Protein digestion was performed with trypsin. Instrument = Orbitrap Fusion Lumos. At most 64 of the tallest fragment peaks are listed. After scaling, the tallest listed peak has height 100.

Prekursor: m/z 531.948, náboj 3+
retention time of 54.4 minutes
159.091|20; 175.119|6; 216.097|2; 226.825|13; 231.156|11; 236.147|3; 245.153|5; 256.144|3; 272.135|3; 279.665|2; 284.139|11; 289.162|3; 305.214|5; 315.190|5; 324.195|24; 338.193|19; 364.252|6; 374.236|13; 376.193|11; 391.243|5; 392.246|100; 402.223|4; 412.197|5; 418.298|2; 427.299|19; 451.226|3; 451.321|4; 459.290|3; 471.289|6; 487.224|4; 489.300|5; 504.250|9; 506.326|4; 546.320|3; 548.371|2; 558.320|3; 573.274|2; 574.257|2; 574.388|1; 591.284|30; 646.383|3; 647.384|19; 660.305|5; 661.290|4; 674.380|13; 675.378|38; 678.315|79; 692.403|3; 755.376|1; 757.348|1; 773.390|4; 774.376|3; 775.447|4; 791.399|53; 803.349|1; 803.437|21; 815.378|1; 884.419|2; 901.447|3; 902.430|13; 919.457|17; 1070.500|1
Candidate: [TMTpro]-SPWQLSSQSNR
Conf.: secure, 99%
Elemental formula: C62[13C]7H109N19[15N]2O22 | Share of listed intensity explained: 74% | Cleavages seen: 10 of 10 | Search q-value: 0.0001 | Precursor neutral mass: 1592.822 Da | Residues the ladder does not order: none
Ions assigned: 175.12: y1 | 289.16: y2 | 376.19: y3 | 504.25: y4 | 591.28: y5 | 678.32: y6 | 791.40: y7 | 919.46: y8 | 392.25: b1 | 489.30: b2 | 675.38: b3 | 803.44: b4 | 272.14: y2-NH3 | 487.22: y4-NH3 | 573.27: y5-H2O | 574.26: y5-NH3 | 660.31: y6-H2O | 661.29: y6-NH3 | 773.39: y7-H2O | 774.38: y7-NH3 | 901.45: y8-H2O | 902.43: y8-NH3 | 451.23: y8-H2O++ | 471.29: b2-H2O | 364.25: a1 | 647.38: a3 | 216.10: int SQ | 256.14: int PW-CO | 284.14: int PW | 412.20: int PWQ | 159.09: immonium W | 305.21: cleaved tag